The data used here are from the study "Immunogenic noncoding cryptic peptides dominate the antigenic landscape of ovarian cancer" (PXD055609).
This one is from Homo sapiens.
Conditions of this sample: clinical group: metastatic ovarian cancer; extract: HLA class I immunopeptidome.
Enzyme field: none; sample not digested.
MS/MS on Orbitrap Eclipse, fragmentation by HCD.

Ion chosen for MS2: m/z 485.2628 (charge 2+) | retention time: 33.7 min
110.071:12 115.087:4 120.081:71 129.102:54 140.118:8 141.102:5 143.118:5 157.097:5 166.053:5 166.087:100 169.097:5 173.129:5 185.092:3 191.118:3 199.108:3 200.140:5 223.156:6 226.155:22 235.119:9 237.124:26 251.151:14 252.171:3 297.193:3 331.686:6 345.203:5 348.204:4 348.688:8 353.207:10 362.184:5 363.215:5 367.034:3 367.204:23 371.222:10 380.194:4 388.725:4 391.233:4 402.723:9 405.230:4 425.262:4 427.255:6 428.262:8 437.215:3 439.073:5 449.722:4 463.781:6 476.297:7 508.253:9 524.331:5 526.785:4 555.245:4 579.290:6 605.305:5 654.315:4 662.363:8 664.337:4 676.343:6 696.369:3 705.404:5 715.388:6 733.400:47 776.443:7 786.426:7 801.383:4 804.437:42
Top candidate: KPHLEGAAF
Match confidence: 99%
Mods: none | Chemical formula: C45H68N12O12 | Protein: Tripartite motif-containing protein 29 (TRIM29, Q14134) | Protein's organism: Homo sapiens | Residues the ladder does not order: K1-P2, E5-G6
Peak labels:
ion	m/z
y1	166.087
immonium F	120.081
b7	733.400
b8	804.437
y2	237.124
b7^2	367.204
b2	226.155
int HL	251.151
immonium H	110.071
int PH	235.119
b8^2	402.723
b6	662.363
b8-18	786.426
a8	776.443
b4	476.297
int HL-28	223.156
b6^2	331.686
b7-18	715.388
int PHLEGA	605.305
a7	705.404
b3	363.215
b3-18	345.203
int HLE-18	362.184
int PHL	348.204
int HLE	380.194
int HLEG	437.215